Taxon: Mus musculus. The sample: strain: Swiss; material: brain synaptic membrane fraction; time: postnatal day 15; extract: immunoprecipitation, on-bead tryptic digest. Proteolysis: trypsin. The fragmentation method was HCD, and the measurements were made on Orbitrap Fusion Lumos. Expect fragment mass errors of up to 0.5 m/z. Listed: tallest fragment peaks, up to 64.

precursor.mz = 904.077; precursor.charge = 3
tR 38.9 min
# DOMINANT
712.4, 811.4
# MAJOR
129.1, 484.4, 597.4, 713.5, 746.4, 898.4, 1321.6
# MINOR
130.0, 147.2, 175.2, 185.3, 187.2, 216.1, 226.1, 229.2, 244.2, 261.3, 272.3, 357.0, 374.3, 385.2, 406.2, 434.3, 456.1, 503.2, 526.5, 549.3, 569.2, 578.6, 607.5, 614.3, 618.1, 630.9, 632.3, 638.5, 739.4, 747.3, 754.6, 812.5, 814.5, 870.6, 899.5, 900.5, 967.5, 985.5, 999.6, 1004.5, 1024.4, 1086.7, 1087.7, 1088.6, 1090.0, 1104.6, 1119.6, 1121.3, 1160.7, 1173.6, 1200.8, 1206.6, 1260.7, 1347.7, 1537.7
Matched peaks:
147.2 → y1 +K
261.3 → y2 +N
374.3 → y3 +L
632.3 → y5 +EE
746.4 → y6 +N
1004.5 → y8 +EE
1119.6 → y9 +D
1206.6 → y10 +S
1321.6 → y11 +D
1537.7 → y13 +SE
272.3 → b2 +RD
385.2 → b3 +I
484.4 → b4 +V
597.4 → b5 +L
712.4 → b6 +D
357.0 → b6^2+
811.4 → b7 +V
406.2 → b7^2+
985.5 → b9 +SS
1086.7 → b10 +T
1173.6 → b11 +S
1260.7 → b12 +S
630.9 → b12^2+
1104.6 → b20^2+
614.3 → y5-H2O
967.5 → b9-H2O
870.6 → a8
129.1 → a1 or y1-H2O
244.2 → a2 or y2-NH3
503.2 → y4 or y8^2+
713.5 → b6 isotope
747.3 → y6 isotope
812.5 → b7 isotope
1087.7 → b10 isotope
Proposed peptide: RDIVLDVSSTSSEDSDEENEELNK
Confidence: very high
Theoretical neutral mass: 2709.2101 Da | Bond coverage: 20 of 23 | From protein: Protein SREK1IP1 (Srek1ip1, Q4V9W2) | Protein positions: 38-61 | Taxon: Mus musculus | Order not shown by the fragments: R1-D2